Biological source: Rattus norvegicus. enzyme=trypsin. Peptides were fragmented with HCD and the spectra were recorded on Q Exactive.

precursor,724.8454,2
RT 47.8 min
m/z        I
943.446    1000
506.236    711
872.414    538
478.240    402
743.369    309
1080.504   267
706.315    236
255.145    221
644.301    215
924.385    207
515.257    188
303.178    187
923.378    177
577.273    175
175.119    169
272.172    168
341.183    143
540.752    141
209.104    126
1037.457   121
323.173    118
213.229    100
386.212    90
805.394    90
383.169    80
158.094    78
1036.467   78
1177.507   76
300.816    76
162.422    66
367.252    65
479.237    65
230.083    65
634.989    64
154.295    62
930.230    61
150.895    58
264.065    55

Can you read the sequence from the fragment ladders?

From precursor m/z 724.8454 and charge 2+, the neutral mass comes to 1447.676 Da.

y series, read from the C-terminus, beginning at water plus a proton (19.018):
y1 175.119: +156.101 = R
y2 272.172: +97.053 = P
y3 386.212: +114.040 = N
y4 515.257: +129.045 = E
y5 644.301: +129.044 = E
y6 743.369: +99.068 = V
y7 872.414: +129.045 = E
y8 943.446: +71.032 = A
y9 1080.504: +137.058 = H
Step from the last y ion to MH+: 368.18 = a gap, left open

b series, read from the N-terminus, starting from a proton (1.007):
b? 506.236: +505.229 = a gap, left open
b? 577.273: +71.037 = A
b? 706.315: +129.042 = E
b? 1177.507: +471.192 = a gap, left open
From: last b ion; to: whole peptide (MH+ - H2O); difference: 253.17 = possibly P + R (order not shown)

So far the sequence reads [368.18]HAEVEENPR, with masses in place of the unread parts.

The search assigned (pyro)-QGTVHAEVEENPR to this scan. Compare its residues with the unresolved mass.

The gap of 368.18 is (pyro)-QGTV, calculated 368.170.
Its calculated mass is 1447.669 Da, and the precursor gives 1447.676.

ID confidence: 0.99
Peak labels: y8 at 943.446, b5 at 506.236, y7 at 872.414, a5 at 478.240, y6 at 743.369, y9 at 1080.504, b7 at 706.315, y2-NH3 at 255.145, y5 at 644.301, y4 at 515.257, b6 at 577.273, y1 at 175.119, y2 at 272.172, y9^2 at 540.752, internal HA at 209.104, y3 at 386.212, y1-NH3 at 158.094, b11 at 1177.507